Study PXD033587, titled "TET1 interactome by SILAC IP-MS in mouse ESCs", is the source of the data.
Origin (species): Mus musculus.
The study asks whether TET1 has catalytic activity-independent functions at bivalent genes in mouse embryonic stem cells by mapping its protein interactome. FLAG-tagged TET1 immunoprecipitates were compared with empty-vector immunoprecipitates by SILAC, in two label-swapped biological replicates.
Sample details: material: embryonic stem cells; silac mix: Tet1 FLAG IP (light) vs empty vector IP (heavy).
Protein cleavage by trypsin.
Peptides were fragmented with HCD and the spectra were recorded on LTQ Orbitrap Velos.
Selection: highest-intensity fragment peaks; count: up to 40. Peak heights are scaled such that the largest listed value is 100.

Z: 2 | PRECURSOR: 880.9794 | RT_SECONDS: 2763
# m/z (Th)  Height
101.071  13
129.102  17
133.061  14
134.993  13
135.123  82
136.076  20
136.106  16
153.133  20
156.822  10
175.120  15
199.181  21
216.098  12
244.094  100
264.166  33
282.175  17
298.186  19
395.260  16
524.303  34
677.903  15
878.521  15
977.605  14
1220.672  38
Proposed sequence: DQYK(+6.02)NEVQLLEIEK(+6.02) (prob. 99%)
Modifications: a heavy SILAC label on K4 and a heavy SILAC label on K14 | Formula: C65[13C]12H125N19O27 | Backbone bonds with an ion: 9 of 13 | Protein's organism: Mus musculus | Neutral mass: 1759.944 Da | Order taken from the database: D1-Q2, N5-E6, Q8-L10
Interpreted peaks:
  153.133 y1 +K(+6.02)
  282.175 y2 +E
  395.260 y3 +I
  524.303 y4 +E
  878.521 y7 +QLL
  977.605 y8 +V
  1220.672 y10 +NE
  677.903 y11++ +K(+6.02)
  244.094 b2 +DQ
  135.123 y1-H2O
  136.106 y1-NH3
  264.166 y2-H2O
  216.098 a2
  298.186 int(YK(+6.02))
  101.071 Imm-Q
  136.076 Imm-Y